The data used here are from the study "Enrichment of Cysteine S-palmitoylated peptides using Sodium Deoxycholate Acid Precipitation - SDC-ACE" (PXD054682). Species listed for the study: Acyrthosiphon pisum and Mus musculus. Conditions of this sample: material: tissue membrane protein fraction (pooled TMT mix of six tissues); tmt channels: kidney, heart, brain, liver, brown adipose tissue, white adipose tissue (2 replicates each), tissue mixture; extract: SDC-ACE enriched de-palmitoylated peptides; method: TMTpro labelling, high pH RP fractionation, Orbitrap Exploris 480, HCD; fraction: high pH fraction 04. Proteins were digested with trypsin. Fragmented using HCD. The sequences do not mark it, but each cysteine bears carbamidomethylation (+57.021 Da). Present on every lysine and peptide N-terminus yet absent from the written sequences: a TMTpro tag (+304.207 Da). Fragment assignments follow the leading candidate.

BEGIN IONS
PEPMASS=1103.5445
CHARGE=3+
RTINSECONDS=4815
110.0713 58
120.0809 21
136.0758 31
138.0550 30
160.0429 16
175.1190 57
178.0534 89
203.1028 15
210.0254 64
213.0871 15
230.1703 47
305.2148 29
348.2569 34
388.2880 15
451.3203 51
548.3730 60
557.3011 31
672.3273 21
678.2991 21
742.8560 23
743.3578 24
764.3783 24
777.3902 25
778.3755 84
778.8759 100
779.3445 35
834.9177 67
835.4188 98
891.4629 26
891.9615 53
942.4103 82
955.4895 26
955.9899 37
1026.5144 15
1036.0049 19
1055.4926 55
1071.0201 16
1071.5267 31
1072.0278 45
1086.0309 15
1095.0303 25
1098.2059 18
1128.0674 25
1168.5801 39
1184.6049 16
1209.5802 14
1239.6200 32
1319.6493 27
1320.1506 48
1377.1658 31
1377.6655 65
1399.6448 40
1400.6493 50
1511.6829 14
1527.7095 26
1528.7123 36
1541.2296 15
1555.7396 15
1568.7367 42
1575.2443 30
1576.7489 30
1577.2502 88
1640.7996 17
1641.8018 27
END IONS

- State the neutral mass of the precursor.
  3307.612 Da. Working: subtract the proton mass 1.00728 from the m/z, then multiply by 3.

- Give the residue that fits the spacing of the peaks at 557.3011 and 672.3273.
  Subtraction gives 115.0262, which matches the residue mass of aspartate (D) (115.0269).

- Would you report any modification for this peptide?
  None.

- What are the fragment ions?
  y(1) +R = 175.1190 | y(6) = 678.2991 | y(7) +T = 779.3445 | y(8) +Y = 942.4103 | y(9) +L = 1055.4926 | y(10) +L = 1168.5801 | y(11) +A = 1239.6200 | y(12) +C = 1399.6448 | y(13) +Q = 1527.7095 | y(14) +L = 1640.7996 | b(2) +HD = 557.3011 | b(3) +D = 672.3273 | b(7) = 1184.6049 | b(10)++ +ENG = 742.8560 | b(11) +A = 1555.7396 | b(11)++ = 778.3755 | b(12)++ +L = 834.9177 | b(13)++ +L = 891.4629 | b(14)++ +Q = 955.4895 | b(16)++ +CA = 1071.0201 | imm(H) = 110.0713 | imm(Y) = 136.0758 | whole tag = 305.2148 | b(10)++ iso1 = 743.3578 | b(11)++ iso1 = 778.8759 | b(12)++ iso1 = 835.4188 | b(13)++ iso1 = 891.9615 | b(14)++ iso1 = 955.9899 | b(16)++ iso1 = 1071.5267 | b(16)++ iso2 = 1072.0278 | y(12) iso1 = 1400.6493 | y(13) iso1 = 1528.7123 | y(14) iso1 = 1641.8018

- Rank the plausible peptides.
  HDDRLNEENGALLQCALLYTSCAGQR (almost certain, 99%)